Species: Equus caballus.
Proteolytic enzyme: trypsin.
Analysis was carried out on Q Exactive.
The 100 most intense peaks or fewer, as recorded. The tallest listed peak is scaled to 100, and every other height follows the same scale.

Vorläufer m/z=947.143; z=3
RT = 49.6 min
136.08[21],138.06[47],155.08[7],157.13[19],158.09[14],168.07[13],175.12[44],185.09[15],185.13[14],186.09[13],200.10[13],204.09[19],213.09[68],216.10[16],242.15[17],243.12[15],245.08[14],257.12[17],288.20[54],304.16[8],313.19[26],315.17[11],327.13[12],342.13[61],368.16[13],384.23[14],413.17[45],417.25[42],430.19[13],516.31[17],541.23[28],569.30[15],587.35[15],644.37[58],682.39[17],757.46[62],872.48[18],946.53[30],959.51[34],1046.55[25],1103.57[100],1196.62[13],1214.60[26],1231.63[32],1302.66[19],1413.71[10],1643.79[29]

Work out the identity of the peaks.
157.13 a2+; 158.09 y1-NH3+; 175.12 y1+; 185.09 PD-CO internal; 185.13 b2+; 186.09 GQ internal; 200.10 QA internal; 213.09 PD internal; 216.10 SQ internal; 242.15 LQ internal; 245.08 DE internal; 257.12 QAG internal; 288.20 y2+; 313.19 b3+; 315.17 SQV internal; 342.13 PDE internal; 384.23 b4+; 413.17 APDE internal; 417.25 y3+; 516.31 y4+; 541.23 PDEAQ internal; 569.30 b6+; 587.35 y5+; 644.37 y6+; 682.39 b7+; 757.46 y7+; 872.48 y8+; 959.51 y9+; 1046.55 y10+; 1103.57 y11+; 1196.62 b12+; 1214.60 y12-NH3+; 1231.63 y12+; 1302.66 y13+; 1643.79 y16+

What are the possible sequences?
ALQAGQLESQVAPDEAQGSSDLGAVELR
Reliability: 0.99

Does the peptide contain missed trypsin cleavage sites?
Missed cleavages: none.